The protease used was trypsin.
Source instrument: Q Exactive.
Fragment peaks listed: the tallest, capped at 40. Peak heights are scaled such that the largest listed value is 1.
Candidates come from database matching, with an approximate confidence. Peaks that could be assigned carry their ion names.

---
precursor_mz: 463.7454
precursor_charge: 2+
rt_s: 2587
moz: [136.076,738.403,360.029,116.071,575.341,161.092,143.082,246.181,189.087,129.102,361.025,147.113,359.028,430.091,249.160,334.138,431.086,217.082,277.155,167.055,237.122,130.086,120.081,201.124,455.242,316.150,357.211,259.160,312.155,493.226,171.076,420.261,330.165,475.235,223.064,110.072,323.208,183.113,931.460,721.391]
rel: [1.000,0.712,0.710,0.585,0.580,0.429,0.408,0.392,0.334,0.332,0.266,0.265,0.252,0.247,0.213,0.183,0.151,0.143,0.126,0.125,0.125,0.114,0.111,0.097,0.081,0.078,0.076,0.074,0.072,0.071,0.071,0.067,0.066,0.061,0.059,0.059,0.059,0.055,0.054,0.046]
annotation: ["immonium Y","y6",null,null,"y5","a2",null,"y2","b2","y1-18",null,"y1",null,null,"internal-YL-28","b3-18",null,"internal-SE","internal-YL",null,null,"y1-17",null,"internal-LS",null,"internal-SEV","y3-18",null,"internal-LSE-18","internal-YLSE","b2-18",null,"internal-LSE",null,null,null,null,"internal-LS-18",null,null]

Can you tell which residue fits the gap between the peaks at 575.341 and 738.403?
Observed 163.062, residue mass 163.063, matched to tyrosine (Y).

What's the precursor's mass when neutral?
Result 925.476 Da; calc: (m/z − 1.00728) × 2.

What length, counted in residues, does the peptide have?
Number of residues: 8.

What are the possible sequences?
STYLSEVK (confidence 0.98)

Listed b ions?
b2.

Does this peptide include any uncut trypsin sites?
The peptide contains none.

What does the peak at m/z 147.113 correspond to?
m/z 147.113 = y1; the last residue (K), charge 1+.